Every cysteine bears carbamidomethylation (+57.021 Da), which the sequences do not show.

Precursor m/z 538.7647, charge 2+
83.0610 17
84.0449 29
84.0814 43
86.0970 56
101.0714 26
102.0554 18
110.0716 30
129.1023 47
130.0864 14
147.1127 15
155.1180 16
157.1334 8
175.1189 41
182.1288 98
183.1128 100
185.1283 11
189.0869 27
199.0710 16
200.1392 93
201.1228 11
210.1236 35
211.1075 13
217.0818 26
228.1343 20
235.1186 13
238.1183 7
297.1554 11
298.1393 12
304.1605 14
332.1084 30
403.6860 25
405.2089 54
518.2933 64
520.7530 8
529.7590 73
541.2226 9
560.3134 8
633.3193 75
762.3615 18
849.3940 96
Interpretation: QVSEDLTER
Conf.: confident
Other candidates: none close
Modifications: none | Formula: C43H73N13O19 | Cleavages seen: 7 of 8 | Protein match: Prohibitin (PHB1, A0A671W5R5) | Position in protein: 148-156 | Taxon: Sparus aurata
Marked peaks:
  84.0449 imm(E-H2O)
  86.0970 imm(L/I)
  101.0714 a1
  102.0554 imm(E)
  175.1189 y1
  189.0869 int SE-CO
  199.0710 int SE-H2O
  200.1392 a2
  210.1236 b2-H2O
  211.1075 b2-NH3
  217.0818 int SE
  228.1343 b2
  297.1554 b3-H2O
  298.1393 b3-NH3
  304.1605 y2
  332.1084 int SED
  405.2089 y3
  518.2933 y4
  529.7590 precursor-H2O(2+)
  541.2226 b5-H2O
  633.3193 y5
  762.3615 y6
  849.3940 y7

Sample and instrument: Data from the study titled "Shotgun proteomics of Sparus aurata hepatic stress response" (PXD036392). Material from Sparus aurata was analysed. Label-free shotgun proteomics of gilthead seabream liver to characterise the hepatic stress response. Three separate trials (overcrowding, repeated net handling with air exposure, and hypoxia) each compared a control group with a challenged group in triplicate tanks, with two fish sampled per tank. Recorded for this sample: material: liver; trial: hypoxia; time: 48 h. Digestion was done with trypsin. MS instrument: Q Exactive.